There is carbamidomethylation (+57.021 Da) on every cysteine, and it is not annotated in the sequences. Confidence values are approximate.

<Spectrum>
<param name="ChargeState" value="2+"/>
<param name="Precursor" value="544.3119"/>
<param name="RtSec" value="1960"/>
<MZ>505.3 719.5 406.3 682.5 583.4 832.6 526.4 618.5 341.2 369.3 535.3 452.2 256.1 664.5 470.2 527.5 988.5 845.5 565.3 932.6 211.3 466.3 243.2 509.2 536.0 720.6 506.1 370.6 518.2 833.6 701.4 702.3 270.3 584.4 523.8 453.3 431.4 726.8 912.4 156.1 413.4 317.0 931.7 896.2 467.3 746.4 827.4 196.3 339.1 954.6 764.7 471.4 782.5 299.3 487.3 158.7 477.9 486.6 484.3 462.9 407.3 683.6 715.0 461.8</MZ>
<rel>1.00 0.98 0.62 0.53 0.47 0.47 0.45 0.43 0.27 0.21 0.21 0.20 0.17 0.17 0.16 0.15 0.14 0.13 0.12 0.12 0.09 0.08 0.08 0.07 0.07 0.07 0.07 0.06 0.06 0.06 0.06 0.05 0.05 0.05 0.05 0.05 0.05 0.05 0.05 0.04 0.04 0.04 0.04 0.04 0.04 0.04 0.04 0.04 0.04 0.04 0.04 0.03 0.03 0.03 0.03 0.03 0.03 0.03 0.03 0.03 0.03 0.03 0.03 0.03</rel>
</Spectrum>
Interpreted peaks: y1 +H (156.1); y2 +S (243.2); y3 +Y (406.3); y4 +V (505.3); y5 +L (618.5); y6 +T (719.5); y7 +I (832.6); y8 +V (931.7); y9 +G (988.5); b3 +VGV (256.1); b4 +I (369.3); b5 +T (470.2); b6 +L (583.4); b7 +V (682.5); b8 +Y (845.5); b9 +S (932.6); y4-H2O (487.3); y6-H2O (701.4); b5-H2O (452.2); b6-H2O (565.3); b7-H2O (664.5); a4 (341.2); parent-H2O^2 (535.3); y3 13C (407.3); b5-H2O 13C (453.3); y4 13C (506.1); b6 13C (584.4); b7 13C (683.6); y6 13C (720.6); y7 13C (833.6)
Hits:
1. VGVITLVYSH	confident, 98%
Bonds covered: 9 of 9
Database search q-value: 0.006
Observed mass: 1086.609 Da
Termini: one end was not made by the enzyme
Order not fixed by the main ion series: none

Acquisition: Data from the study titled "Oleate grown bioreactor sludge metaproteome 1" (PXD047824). Shotgun metaproteomics and 16S rRNA gene sequencing were used to identify pathways and key microorganisms in anaerobic conversion of long-chain fatty acids by bioreactor sludge communities. Communities degrading saturated (stearate) and unsaturated (oleate) fatty acids were compared; this dataset holds gel fractions of the oleate-grown sludge. Sample conditions: organism: bioreactor sludge microbial community; material: anaerobic bioreactor sludge; treatment: oleate (C18:1); medium: oleate; extract: SDS-PAGE gel fraction, trypsin digest; method: nanoLC-MS/MS, LTQ-Orbitrap. The enzyme used for digestion was trypsin. Precursor fragmentation: CID. Fragment masses are of low resolution, good to about 0.5 m/z.